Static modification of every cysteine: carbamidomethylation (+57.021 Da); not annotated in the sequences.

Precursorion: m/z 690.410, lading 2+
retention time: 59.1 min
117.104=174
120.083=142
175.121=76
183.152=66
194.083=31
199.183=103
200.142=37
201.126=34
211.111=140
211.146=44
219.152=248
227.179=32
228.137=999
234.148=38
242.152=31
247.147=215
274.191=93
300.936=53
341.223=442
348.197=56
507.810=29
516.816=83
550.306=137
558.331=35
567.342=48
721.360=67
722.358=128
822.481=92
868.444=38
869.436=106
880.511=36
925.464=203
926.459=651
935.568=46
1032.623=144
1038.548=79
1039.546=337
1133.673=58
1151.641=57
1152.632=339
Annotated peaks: 234.148 y2; 822.481 y7; 935.568 y8; 1032.623 y9; 516.816 y9 2+; 1133.673 y10; 567.342 y10 2+; 247.147 b2; 348.197 b3; 558.331 b5; 507.810 y9-H2O 2+; 219.152 a2; 120.083 F immonium
Top hit: FVTPLTFQVLSK [probable, 90%]
Bond coverage: 5 of 11
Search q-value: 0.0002
Residues the ladder does not order: F1-V2, T6-L10, S11-K12
Apparently also in the isolation window: VQLIGFGNFEVR/2 at m/z 689.89, with 175.121 y1; 228.137 b2; 274.191 y2; 341.223 b3; 550.306 y4; 868.444 y7; 925.464 y8; 1038.548 y9; 1151.641 y10

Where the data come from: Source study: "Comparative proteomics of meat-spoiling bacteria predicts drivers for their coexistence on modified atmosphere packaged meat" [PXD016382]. The peptides result from digestion with trypsin. Instrument: Q Exactive HF-X, HCD.